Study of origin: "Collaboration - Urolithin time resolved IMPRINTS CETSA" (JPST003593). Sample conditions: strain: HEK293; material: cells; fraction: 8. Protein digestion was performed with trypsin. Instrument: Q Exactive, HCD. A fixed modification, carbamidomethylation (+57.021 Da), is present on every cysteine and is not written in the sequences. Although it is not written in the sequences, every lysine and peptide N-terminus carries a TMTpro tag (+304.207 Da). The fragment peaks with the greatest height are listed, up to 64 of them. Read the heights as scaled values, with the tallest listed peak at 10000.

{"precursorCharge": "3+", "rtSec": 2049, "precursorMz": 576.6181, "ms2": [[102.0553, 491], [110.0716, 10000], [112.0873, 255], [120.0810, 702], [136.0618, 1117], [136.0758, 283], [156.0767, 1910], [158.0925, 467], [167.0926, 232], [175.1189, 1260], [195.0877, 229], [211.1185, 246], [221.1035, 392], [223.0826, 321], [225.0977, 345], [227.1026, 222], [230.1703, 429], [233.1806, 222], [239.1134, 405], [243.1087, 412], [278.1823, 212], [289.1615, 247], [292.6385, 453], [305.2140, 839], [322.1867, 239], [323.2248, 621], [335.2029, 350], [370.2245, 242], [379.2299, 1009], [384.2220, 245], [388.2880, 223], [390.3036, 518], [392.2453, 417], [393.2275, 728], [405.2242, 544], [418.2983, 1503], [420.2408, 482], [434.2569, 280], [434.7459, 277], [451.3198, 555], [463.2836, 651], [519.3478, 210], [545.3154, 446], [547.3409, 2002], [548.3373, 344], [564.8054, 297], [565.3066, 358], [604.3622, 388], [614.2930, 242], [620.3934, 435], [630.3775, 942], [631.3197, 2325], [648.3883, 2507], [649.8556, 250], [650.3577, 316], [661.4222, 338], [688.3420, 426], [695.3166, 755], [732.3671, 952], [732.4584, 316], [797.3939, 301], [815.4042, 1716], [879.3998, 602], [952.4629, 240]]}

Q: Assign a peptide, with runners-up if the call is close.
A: LETHM[Oxidation]TPEM[Oxidation]FR, very strong

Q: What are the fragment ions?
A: 102.0553 is immonium E | 110.0716 is immonium H | 112.0873 is immonium R-17 | 120.0810 is immonium F | 158.0925 is y1-17 | 175.1189 is y1 | 211.1185 is internal TH-28 | 221.1035 is internal TH-18 | 227.1026 is internal PE | 239.1134 is internal TH | 305.2140 is intact tag | 322.1867 is y2 | 384.2220 is b4-18^2+ | 390.3036 is a1 | 393.2275 is b4^2+ | 405.2242 is y3-64 | 418.2983 is b1 | 519.3478 is a2 | 547.3409 is b2 | 620.3934 is a3 | 630.3775 is b3-18 | 631.3197 is y5-64 | 648.3883 is b3 | 695.3166 is y5 | 732.3671 is y6-64 | 879.3998 is y7-64

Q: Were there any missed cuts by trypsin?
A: None present.

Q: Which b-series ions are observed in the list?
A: b1, b2, b3 and b4.

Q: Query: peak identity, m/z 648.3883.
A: The ion b3 gives the peak at m/z 648.3883; it corresponds to the first 3 residues (LET), charge 1+.

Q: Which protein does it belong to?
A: ATP-dependent RNA helicase A (DHX9, Q08211), residues 785 to 795.